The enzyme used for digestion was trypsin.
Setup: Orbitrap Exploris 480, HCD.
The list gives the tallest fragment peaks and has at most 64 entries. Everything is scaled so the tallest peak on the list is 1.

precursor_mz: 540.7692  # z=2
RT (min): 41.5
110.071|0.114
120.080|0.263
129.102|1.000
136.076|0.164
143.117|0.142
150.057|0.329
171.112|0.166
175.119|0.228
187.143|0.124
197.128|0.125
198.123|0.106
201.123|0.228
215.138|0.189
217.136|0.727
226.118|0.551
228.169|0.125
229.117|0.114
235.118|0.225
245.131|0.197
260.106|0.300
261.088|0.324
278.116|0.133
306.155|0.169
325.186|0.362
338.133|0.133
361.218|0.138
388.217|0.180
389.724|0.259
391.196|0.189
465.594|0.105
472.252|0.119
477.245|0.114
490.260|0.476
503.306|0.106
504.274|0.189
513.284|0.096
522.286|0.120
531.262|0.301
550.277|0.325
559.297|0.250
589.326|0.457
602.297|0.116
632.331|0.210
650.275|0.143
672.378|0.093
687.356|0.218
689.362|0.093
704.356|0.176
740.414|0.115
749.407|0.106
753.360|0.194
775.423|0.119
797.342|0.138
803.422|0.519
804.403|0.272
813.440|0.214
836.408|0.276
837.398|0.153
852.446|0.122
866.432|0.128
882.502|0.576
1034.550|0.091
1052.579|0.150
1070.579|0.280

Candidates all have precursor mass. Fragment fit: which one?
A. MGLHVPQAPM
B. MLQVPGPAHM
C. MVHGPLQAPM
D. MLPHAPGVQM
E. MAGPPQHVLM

The answer is MLPHAPGVQM, option D. Ion matches (b and y): 1 for A, 4 for B, 2 for C, 9 for D and 2 for E.

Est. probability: 99%
Annotated peaks:
imm H 110.07
y1 150.06
a2 217.14
internal-APG 226.12
b2 245.13
y2-H2O 260.11
y2-NH3 261.09
y2 278.12
internal-PHA 306.16
internal-APGV 325.19
a5 522.29
y5 531.26
b5 550.28
internal-PHAPGV 559.30
y6 602.30
b7 704.36
a8 775.42
b8 803.42
y8 836.41